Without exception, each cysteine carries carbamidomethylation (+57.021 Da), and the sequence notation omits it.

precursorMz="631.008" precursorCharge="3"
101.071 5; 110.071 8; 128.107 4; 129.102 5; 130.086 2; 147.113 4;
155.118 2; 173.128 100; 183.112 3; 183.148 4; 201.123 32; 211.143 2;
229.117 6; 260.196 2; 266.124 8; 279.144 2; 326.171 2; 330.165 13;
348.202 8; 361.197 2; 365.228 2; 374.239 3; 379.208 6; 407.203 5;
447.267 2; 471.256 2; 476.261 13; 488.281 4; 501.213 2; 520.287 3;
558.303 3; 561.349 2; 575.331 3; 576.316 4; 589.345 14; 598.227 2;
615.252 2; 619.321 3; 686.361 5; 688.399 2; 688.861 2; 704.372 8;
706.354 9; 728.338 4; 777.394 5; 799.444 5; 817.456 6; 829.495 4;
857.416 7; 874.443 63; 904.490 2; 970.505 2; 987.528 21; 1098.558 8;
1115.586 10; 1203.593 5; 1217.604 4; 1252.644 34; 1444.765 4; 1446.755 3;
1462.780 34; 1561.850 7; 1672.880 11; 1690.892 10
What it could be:
1) TVEVPIHQLPASMNNLK | very high
PTMs: none
Elemental formula: C83H139N23O25S
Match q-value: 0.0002
Measured neutral mass: 1890.002 Da
Residues the ladder does not order: T1-V2, P5-I6
Assigned peaks:
147.11: y1 +K
260.20: y2 +L
374.24: y3 +N
488.28: y4 +N
619.32: y5 +M
706.35: y6 +S
777.39: y7 +A
874.44: y8 +P
987.53: y9 +L
1115.59: y10 +Q
1252.64: y11 +H
1462.78: y13 +PI
1561.85: y14 +V
1690.89: y15 +E
201.12: b2 +TV
330.17: b3 +E
904.49: b8
129.10: y1-H2O
130.09: y1-NH3
471.26: y4-NH3
857.42: y8-NH3
970.51: y9-NH3
1098.56: y10-NH3
1444.77: y13-H2O
1672.88: y15-H2O
183.11: b2-H2O
173.13: a2
183.15: PI-CO internal
211.14: PI internal
229.12: VE internal
266.12: HQ internal
326.17: EVP internal
348.20: PIH internal
379.21: IHQ internal
447.27: VPIH internal
476.26: PIHQ internal
501.21: PASMN internal
589.35: PIHQL internal
615.25: PASMNN internal
101.07: imm Q
110.07: imm H

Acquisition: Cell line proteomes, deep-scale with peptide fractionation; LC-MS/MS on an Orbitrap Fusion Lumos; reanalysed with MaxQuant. The protease used was trypsin. The mass spectrometer was Orbitrap Fusion Lumos.